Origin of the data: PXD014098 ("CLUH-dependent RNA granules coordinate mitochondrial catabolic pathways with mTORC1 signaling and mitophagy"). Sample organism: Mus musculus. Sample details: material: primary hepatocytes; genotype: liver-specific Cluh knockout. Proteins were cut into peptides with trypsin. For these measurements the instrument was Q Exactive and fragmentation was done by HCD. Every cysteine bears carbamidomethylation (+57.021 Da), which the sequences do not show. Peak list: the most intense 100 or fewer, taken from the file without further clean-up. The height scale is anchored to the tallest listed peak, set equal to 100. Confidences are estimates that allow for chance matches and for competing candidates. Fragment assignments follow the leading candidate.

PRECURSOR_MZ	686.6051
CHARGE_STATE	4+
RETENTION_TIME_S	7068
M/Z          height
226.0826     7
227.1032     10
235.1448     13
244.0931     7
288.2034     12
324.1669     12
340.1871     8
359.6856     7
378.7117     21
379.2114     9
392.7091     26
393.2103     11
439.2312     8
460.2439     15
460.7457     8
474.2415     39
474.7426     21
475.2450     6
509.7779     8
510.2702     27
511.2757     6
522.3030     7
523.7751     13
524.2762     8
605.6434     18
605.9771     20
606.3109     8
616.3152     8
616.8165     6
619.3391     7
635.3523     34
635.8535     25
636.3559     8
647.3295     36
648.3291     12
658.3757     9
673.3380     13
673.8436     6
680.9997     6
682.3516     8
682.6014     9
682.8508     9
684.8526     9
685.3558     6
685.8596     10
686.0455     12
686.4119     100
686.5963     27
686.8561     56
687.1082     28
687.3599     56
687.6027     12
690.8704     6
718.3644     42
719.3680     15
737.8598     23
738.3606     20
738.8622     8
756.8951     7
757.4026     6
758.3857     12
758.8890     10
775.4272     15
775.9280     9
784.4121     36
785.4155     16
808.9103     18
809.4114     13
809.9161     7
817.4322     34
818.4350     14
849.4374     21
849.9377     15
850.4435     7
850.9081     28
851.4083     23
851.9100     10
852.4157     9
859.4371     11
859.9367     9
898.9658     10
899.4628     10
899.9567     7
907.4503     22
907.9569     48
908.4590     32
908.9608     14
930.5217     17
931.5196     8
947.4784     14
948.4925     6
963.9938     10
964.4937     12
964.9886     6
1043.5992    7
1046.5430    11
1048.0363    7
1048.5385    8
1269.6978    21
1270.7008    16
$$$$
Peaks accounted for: 439.2312 y3, 510.2702 y4, 647.3295 y5, 324.1669 y5++, 718.3644 y6, 359.6856 y6++, 817.4322 y7, 930.5217 y8, 1043.5992 y9, 522.3030 y9++, 1269.6978 y11, 635.3523 y11++, 756.8951 y13++, 849.4374 y15++, 898.9658 y16++, 784.4121 b6, 392.7091 b6++, 947.4784 b7, 474.2415 b7++, 1046.5430 b8, 523.7751 b8++, 616.3152 b10++, 673.3380 b11++, 737.8598 b12++, 850.9081 b14++, 907.4503 b15++, 963.9938 b16++, 690.8704 y12-H2O++, 235.1448 a2, 682.3516 precursor-NH3++++, 226.0826 int NE-H2O, 227.1032 int EP, 244.0931 int NE, 340.1871 int PEL, 379.2114 int VAHA, 393.2103 b6++ 13C, 474.7426 b7++ 13C, 475.2450 b7++ 13C2, 511.2757 y4 13C, 524.2762 b8++ 13C, 616.8165 b10++ 13C, 635.8535 y11++ 13C, 636.3559 y11++ 13C2, 648.3291 y5 13C, 673.8436 b11++ 13C, 682.6014 precursor-NH3++++ 13C, 682.8508 precursor-NH3++++ 13C2, 719.3680 y6 13C, 738.3606 b12++ 13C, 738.8622 b12++ 13C2, 757.4026 y13++ 13C, 785.4155 b6 13C, 818.4350 y7 13C, 849.9377 y15++ 13C, 850.4435 y15++ 13C2, 851.4083 b14++ 13C, 851.9100 b14++ 13C2, 852.4157 b14++ 13C3, 899.4628 y16++ 13C, 899.9567 y16++ 13C2, 907.9569 b15++ 13C, 908.4590 b15++ 13C2, 908.9608 b15++ 13C3, 931.5196 y8 13C, 964.4937 b16++ 13C, 964.9886 b16++ 13C2, 1270.7008 y11 13C
What it could be:
- YVDRIHYVGQNEPELLVAHAYTR (confidence 99%)
PTMs: none
Elemental formula: C124H187N35O36
Calculated mass: 2742.3878 Da
Mass error: +1.3 ppm
Cleavages seen: 13 of 22
Source protein: Heme oxygenase 2 (Hmox2, O70252)
Location: 133-155
Taxon: Mus musculus
Order not shown by the fragments: Y1-H6, G9-Q10, P13-E14, Y21-R23